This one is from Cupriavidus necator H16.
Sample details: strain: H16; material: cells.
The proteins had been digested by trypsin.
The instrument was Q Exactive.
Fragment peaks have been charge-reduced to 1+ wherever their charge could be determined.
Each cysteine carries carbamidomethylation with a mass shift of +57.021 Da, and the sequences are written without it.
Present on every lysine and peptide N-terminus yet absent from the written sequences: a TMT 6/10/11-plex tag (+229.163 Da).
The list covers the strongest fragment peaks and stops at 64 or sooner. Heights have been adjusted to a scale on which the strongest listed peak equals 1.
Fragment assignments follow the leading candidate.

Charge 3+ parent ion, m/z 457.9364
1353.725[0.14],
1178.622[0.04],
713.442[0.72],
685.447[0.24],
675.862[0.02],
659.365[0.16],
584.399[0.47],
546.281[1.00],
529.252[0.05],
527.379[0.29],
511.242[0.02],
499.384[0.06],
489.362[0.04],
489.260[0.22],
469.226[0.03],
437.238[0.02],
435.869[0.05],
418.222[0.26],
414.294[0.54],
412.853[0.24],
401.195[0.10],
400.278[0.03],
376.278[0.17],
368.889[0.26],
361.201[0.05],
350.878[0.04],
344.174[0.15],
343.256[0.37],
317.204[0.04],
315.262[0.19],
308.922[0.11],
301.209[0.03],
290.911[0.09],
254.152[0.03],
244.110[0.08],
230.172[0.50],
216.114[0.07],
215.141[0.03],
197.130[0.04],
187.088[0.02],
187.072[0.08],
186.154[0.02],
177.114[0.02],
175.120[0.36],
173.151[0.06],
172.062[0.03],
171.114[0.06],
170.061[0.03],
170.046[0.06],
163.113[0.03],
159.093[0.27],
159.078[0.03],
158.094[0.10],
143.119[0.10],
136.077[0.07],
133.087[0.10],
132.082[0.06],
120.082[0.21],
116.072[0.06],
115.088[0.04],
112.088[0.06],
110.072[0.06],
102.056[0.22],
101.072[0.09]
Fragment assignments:
102.056 → E immonium
112.088 → R-NH3 immonium
143.119 → internal LG-CO
158.094 → y1-NH3
159.078 → internal GE-CO
159.093 → W immonium
171.114 → internal LG
175.120 → y1
187.072 → internal GE
216.114 → internal GW-CO
230.172 → cleaved tag
244.110 → internal GW
315.262 → a1
343.256 → b1
344.174 → y2-NH3
361.201 → y2
401.195 → y3-NH3
414.294 → b2
418.222 → y3
489.260 → y4
499.384 → a3
527.379 → b3
529.252 → y5-NH3
546.281 → y5
584.399 → b4
659.365 → y6
685.447 → a5
713.442 → b5
Peptide call: IALGELGAGWR
ID confidence: 55%
Not ruled out: LALGELGAGWR, 40%